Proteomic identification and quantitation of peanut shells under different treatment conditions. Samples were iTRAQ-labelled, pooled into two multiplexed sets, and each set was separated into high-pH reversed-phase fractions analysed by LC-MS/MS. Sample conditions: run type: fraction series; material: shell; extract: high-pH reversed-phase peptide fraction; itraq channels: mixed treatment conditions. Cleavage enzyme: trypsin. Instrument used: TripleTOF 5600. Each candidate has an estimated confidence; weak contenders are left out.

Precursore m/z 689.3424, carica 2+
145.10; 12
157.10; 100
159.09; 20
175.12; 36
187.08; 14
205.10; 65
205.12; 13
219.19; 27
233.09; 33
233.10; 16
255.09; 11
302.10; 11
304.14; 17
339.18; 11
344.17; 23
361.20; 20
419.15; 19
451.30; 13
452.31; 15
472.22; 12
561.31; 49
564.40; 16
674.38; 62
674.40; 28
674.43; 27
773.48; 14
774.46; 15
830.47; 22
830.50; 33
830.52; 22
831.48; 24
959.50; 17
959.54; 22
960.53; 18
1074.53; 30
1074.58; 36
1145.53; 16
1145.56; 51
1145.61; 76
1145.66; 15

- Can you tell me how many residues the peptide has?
  The peptide has 12 residues.

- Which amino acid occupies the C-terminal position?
  Arginine, R.

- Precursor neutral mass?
  1376.670 Da = 2 × (m/z − 1.00728).

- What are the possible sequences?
  TMADEGVISLWR
Est. probability: 99%

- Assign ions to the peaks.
  175.12 -> y1, 205.10 -> a2, 233.09 -> b2, 302.10 -> int. DEG, 304.14 -> b3, 344.17 -> y2-NH3, 361.20 -> y2, 419.15 -> b4, 561.31 -> y4, 674.40 -> y5, 773.48 -> y6, 830.50 -> y7, 959.54 -> y8, 1074.58 -> y9, 1145.61 -> y10

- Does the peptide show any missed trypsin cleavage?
  Missed sites: 0.